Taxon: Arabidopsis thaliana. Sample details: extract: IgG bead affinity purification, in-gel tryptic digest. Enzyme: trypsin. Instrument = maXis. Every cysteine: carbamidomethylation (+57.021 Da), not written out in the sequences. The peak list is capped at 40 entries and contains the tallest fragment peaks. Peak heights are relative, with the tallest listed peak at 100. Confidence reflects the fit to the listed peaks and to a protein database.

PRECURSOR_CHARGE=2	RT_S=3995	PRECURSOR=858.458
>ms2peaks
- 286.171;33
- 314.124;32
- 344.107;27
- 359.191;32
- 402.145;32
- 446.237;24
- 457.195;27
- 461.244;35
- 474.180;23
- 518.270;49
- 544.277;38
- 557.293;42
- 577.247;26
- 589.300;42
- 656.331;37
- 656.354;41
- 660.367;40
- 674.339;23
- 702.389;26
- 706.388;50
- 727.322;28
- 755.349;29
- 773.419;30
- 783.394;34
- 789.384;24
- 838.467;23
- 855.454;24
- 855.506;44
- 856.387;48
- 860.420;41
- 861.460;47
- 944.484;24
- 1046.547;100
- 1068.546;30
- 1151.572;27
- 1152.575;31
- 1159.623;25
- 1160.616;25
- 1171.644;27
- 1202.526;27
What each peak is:
| m/z | ion |
|---|---|
| 461.244 | y4 |
| 518.270 | y5 +G |
| 589.300 | y6 +A |
| 702.389 | y7 +L |
| 773.419 | y8 +A |
| 1046.547 | y10 +WS |
| 1159.623 | y11 +I |
| 557.293 | b6 |
| 656.354 | y13-18^2 |
| 1160.616 | y11 iso1 |
Possible peptides:
1. SIADVAIWSALAGTGQR [0.90]
Modified residues: none | Elemental formula: C75H122N22O24 | Bond coverage: 7 of 16 | Measured neutral mass: 1714.901 Da | Specificity: one end was not made by the enzyme | Stretches of unproven order: S1-A6, W8-S9, T14-R17